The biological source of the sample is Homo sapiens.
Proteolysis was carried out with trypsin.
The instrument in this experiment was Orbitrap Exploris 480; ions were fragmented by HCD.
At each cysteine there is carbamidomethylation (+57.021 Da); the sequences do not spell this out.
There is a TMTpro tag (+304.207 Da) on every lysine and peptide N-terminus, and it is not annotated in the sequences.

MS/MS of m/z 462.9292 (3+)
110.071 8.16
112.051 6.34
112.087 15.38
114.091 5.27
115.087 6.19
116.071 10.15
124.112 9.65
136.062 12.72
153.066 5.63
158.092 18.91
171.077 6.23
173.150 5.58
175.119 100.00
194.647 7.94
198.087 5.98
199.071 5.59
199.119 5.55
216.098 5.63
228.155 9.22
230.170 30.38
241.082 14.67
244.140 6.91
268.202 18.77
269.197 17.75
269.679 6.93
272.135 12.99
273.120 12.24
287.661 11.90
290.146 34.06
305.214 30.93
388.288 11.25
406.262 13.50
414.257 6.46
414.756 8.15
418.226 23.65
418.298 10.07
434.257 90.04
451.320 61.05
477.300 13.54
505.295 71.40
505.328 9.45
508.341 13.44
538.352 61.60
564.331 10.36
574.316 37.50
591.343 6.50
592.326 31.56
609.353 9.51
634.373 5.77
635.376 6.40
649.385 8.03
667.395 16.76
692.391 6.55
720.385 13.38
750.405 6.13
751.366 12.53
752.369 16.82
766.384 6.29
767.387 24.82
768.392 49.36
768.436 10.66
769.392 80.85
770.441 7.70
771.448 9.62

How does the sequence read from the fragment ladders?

At charge 3+, a precursor m/z of 462.9292 gives a neutral mass of 1385.766 Da.

Here is the y series, read from the C-terminus and starting from water plus a proton (19.018):
y1 451.320: +432.302 = K(+304.21)
y2 538.352: +87.032 = S
y3 667.395: +129.043 = E
Last y ion to MH+: 719.38 = residues not identified by this step

b-ion series, N-terminus onward, starting at 1.007 (a proton):
b1 434.257: +433.250 = E with the terminal +304.21
b2 505.295: +71.038 = A
b3 592.326: +87.031 = S
b4 720.385: +128.059 = Q
From the last b ion up to MH+ less water: 648.38 = residues not identified by this step

The matched peptide is EASQESK, calculated mass 1385.765 Da.

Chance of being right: 0.98
Peaks accounted for:
ion	m/z
y2++	269.679
intact tag	305.214
a1	406.262
b1	434.257
y1	451.320
a2	477.300
b2	505.295
y2	538.352
a3	564.331
b3-H2O	574.316
b3	592.326
y3-H2O	649.385
y3	667.395
a4	692.391
b4	720.385